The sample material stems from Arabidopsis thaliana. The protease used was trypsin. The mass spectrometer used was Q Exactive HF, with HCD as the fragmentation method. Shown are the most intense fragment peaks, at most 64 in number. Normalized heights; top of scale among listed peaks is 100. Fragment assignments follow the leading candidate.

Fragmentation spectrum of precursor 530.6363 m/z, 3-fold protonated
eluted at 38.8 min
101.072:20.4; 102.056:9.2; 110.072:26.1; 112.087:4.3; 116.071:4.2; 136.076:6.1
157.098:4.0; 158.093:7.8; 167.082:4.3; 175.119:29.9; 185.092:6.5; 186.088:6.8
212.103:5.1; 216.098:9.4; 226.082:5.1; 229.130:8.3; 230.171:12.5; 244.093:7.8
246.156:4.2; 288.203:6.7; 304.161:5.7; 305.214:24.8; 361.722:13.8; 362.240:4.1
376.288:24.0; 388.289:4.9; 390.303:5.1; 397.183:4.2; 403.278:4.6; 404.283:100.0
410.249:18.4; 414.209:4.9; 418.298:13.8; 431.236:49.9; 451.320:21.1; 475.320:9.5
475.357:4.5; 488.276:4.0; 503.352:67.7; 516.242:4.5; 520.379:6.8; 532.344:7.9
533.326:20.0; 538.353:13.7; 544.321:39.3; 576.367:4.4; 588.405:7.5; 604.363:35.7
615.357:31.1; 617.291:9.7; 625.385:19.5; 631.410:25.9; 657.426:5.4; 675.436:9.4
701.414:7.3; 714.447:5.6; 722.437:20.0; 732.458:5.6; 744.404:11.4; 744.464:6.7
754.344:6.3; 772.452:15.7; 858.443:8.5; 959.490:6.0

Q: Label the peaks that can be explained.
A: [(404.283, "b(1)"), (503.352, "b(2)"), (431.236, "y(4)"), (544.321, "y(5)"), (615.357, "y(6)"), (175.119, "y(1)"), (631.410, "b(3)"), (305.214, "tag ion"), (376.288, "a(1)"), (101.072, "imm. Q"), (744.404, "y(7)"), (216.098, "TN internal"), (102.056, "imm. E"), (858.443, "y(8)"), (229.130, "y(2)-NH3"), (158.093, "y(1)-NH3"), (244.093, "NE internal"), (186.088, "GQ internal"), (959.490, "y(9)"), (714.447, "b(4)-H2O"), (732.458, "b(4)"), (226.082, "NE-H2O internal"), (414.209, "y(4)-NH3"), (475.357, "a(2)"), (112.087, "imm. R-NH3"), (246.156, "y(2)")]

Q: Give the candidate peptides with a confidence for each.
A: (+304.21)-VVQTNEALGQAR 99%
Further peaks fit a co-eluting peptide: (+304.21)-VEAPAPPSSK(+304.21), charge 3, m/z 530.98; its peaks: y(1) 451.320, b(2) 533.326, y(2) 538.353, b(3) 604.363, y(3) 625.385, b(4) 701.414, y(4) 722.437, b(5) 772.452